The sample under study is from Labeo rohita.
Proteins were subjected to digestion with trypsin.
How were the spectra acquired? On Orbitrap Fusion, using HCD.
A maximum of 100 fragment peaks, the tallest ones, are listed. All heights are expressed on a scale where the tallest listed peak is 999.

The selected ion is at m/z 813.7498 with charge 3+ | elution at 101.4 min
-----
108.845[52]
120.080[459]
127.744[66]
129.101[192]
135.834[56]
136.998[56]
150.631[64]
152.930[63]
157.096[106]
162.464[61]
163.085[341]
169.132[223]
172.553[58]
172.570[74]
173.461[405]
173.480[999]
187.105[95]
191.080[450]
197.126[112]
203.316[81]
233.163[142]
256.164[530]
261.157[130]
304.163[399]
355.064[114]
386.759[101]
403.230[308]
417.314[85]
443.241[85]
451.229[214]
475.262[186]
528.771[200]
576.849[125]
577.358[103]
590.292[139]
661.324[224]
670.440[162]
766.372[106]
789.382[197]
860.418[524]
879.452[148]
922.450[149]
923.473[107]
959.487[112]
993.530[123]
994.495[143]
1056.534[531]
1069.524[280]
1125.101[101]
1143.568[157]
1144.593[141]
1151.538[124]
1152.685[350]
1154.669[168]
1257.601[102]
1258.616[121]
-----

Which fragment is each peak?
475.262 y4, 590.292 y5, 661.324 y6, 789.382 y7, 860.418 y8, 959.487 y9, 1056.534 y10, 528.771 y10(2+), 1143.568 y11, 1257.601 y12, 191.080 b1, 304.163 b2, 451.229 b3, 922.450 b7, 1069.524 b8, 129.101 y1-H2O, 163.085 a1, 169.132 internal-PV-CO, 197.126 internal-PV, 233.163 internal-LF-CO, 261.157 internal-LF, 120.080 F immonium

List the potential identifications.
[Carbamyl]-FLFLDKDFINSPVAQADWAAK
Confidence: 90%

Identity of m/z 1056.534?
The signal at m/z 1056.534 corresponds to y10, namely the last 10 residues (PVAQADWAAK), charge 1+.

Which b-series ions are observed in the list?
b1, b2, b3, b7 and b8.

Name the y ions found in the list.
y4, y5, y6, y7, y8, y9, y10, y11 and y12.